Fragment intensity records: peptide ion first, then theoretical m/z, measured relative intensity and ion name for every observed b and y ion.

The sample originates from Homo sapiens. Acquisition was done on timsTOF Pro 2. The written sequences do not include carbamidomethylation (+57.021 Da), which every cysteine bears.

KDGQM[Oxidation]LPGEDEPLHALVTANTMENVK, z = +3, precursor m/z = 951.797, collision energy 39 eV
{620.307, 521} y5
{721.355, 537} y6
{782.359, 935} b14++
{817.878, 872} b15++
{874.420, 877} b16++
{923.954, 638} b17++
{1007.483, 999} y9
{1106.551, 404} y10
{1219.635, 861} y11
{1354.139, 558} b25++

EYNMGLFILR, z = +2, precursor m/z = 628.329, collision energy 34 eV
{401.287, 285} y3
{407.156, 303} b3
{538.197, 443} b4
{548.355, 155} y4
{661.440, 316} y5
{718.461, 999} y6
{849.502, 246} y7
{963.544, 264} y8

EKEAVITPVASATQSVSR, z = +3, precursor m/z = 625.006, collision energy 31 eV
{262.151, 382} y2
{279.150, 298} b5++
{339.182, 399} y6++
{361.219, 259} y3
{387.187, 238} b3
{434.742, 406} b8++
{448.251, 216} y4
{453.736, 281} y9++
{458.225, 389} b4
{484.277, 288} b9++
{519.795, 324} b10++
{551.796, 999} y11++
{557.293, 447} b5
{563.311, 324} b11++
{576.310, 497} y5
{598.830, 303} b12++
{602.320, 276} y12++
{670.377, 567} b6
{677.358, 420} y6
{748.395, 233} y7
{771.425, 624} b7
{835.427, 583} y8
{906.464, 440} y9
{967.546, 245} b9
{1005.532, 269} y10
{1038.583, 190} b10
{1102.585, 271} y11
{1125.615, 230} b11
{1196.652, 240} b12

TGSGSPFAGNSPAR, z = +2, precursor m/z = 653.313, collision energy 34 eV
{601.305, 751} y6
{672.342, 844} y7
{819.411, 790} y8
{916.464, 302} y9
{963.417, 798} b11
{1003.496, 999} y10
{1060.517, 899} y11
{1147.549, 395} y12
{1204.571, 488} y13

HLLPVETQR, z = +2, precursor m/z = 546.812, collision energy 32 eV
{251.150, 325} b2
{364.234, 391} b3
{404.225, 214} y3
{533.268, 111} y4
{632.336, 166} y5
{689.398, 121} b6
{729.389, 999} y6
{842.473, 341} y7
{955.557, 219} y8

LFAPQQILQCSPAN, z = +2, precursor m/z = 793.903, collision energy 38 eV
{301.151, 379} y3
{388.183, 734} y4
{548.213, 999} y5
{676.272, 568} y6
{685.367, 421} b6
{789.356, 644} y7
{798.451, 563} b7
{1039.594, 218} b9
{1286.656, 170} b11

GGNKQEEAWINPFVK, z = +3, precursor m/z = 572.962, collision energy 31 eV
{246.181, 999} y2
{357.188, 500} b4
{372.170, 575} b7++
{393.250, 617} y3
{407.688, 556} b8++
{485.247, 371} b5
{490.302, 601} y4
{500.728, 685} b9++
{557.270, 515} b10++
{604.345, 526} y5
{614.289, 678} b6
{614.291, 257} b11++
{717.429, 519} y6
{743.332, 579} b7
{814.369, 371} b8
{903.509, 674} y7
{974.546, 257} y8
{1000.448, 401} b9
{1103.588, 87} y9

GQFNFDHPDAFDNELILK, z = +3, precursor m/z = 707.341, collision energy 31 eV
{486.365, 434} y4
{594.267, 465} b5
{615.408, 484} y5
{696.286, 801} b12++
{706.364, 999} y12++
{729.451, 635} y6
{763.878, 561} y13++
{837.412, 743} y14++
{844.477, 232} y7
{894.434, 476} y15++
{967.968, 798} y16++
{991.546, 163} y8
{1274.663, 376} y11